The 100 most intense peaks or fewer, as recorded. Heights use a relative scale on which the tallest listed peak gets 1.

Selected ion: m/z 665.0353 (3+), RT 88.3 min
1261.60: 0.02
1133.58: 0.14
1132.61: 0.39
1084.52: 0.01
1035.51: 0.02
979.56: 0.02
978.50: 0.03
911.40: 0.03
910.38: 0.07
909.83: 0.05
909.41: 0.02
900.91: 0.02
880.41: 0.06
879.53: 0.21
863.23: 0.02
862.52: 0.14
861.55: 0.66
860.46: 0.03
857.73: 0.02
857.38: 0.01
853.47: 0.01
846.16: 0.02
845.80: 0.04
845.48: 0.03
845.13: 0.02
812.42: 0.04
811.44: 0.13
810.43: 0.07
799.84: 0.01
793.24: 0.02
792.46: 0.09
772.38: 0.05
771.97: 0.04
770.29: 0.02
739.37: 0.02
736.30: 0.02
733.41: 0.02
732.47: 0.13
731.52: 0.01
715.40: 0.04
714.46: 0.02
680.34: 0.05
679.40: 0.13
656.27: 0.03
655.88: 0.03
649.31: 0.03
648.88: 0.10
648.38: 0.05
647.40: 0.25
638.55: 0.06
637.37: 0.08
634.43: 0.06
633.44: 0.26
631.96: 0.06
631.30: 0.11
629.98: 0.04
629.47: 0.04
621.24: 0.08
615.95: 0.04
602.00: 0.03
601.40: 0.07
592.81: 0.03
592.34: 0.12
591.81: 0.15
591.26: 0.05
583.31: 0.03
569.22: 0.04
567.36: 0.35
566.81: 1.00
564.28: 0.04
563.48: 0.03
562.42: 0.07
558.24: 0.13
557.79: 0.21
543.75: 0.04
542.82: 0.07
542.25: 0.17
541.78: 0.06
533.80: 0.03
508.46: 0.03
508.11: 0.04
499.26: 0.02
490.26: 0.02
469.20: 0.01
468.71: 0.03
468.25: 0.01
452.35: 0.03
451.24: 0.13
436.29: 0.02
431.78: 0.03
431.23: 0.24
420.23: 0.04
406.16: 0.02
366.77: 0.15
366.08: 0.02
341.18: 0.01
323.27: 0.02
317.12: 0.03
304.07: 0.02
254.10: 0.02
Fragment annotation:
451.24	y3 +FER
564.28	y4 +L
679.40	y5 +D
792.46	y6 +I
879.53	y7 +S
978.50	y8 +V
1035.51	y9 +G
1132.61	y10 +P
566.81	y10^2
1261.60	y11 +E
631.30	y11^2
562.42	b3 +(tmtpro)-SAV
633.44	b4 +A
732.47	b5 +V
366.77	b5^2
861.55	b6 +E
508.46	b8^2 +PG
601.40	b10^2 +VS
771.97	b13^2 +IDL
845.48	b14^2 +F
714.46	b5-18
592.34	b10-18^2
648.88	b11-18^2
557.79	b9^2 or y10-18^2
452.35	y3 M+1
563.48	b3 M+1
634.43	b4 M+1
680.34	y5 M+1
733.41	b5 M+1
862.52	b6 M+1
880.41	y7 M+1
979.56	y8 M+1
1133.58	y10 M+1
Putative peptide: (tmtpro)-SAVAVEPGVSIDLFER, 99%
Modifications: a TMTpro tag on the N-terminus; Molecular formula: C83[13C]7H146N20[15N]2O28; Error: -0.6 ppm; Share of listed intensity explained: 58%; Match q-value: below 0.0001; Protein: ferredoxin--NADP(+) reductase (KY5_0475c, A0A291Q1U0); Residues: 26-41; Species: Streptomyces formicae; Order not fixed by the main ion series: S1-V3, E15-R16

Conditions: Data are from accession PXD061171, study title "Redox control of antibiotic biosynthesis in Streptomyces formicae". The sample was prepared from Streptomyces formicae. Proteolysis was carried out with trypsin. Instrument = Orbitrap Eclipse; fragmentation = CID. MS2 resolution: low (0.5 m/z tolerance).